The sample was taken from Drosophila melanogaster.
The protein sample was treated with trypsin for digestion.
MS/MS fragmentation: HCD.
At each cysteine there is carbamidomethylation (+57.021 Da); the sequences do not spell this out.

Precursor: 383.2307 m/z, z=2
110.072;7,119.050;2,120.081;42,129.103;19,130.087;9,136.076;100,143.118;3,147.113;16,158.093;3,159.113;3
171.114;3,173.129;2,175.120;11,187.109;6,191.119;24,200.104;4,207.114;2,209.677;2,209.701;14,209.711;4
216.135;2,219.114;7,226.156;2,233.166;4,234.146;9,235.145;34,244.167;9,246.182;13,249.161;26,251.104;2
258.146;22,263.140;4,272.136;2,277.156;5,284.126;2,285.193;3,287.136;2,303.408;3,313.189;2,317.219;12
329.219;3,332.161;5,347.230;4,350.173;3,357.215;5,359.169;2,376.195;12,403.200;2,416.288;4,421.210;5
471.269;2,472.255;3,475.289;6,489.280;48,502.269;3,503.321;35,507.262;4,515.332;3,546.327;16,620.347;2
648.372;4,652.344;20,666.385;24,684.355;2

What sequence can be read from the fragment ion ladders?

Precursor (2+) at m/z 383.2307: neutral mass 764.447 Da.

y ions, from the C-terminus, starting at water plus a proton (19.018):
y1 147.113: +128.095 = K
y2 246.182: +99.069 = V
y3 317.219: +71.037 = A
y4 416.288: +99.069 = V
y5 503.321: +87.033 = S
y6 666.385: +163.064 = Y
Difference between MH+ and the last y ion: 99.07 = V

The b-ion series, read from the N-terminus, with a start of 1.007 (one proton):
b2 263.140: +262.133 = a mass that would fit V + Y
b3 350.173: +87.033 = S

Peptide matched to the spectrum: VYSVAVK, computed mass 764.443 Da.

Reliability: very high, 99%
Peaks accounted for:
129.10	y1-H2O
130.09	y1-NH3
136.08	imm(Y)
143.12	int. VA-CO
147.11	y1
159.11	int. SV-CO
171.11	int. VA
187.11	int. SV
235.15	a2
246.18	y2
251.10	int. YS
258.15	int. SVA
263.14	b2
317.22	y3
332.16	b3-H2O
350.17	b3
357.22	int. SVAV
416.29	y4
421.21	int. YSVA
502.27	b5-H2O
503.32	y5
648.37	y6-H2O
666.39	y6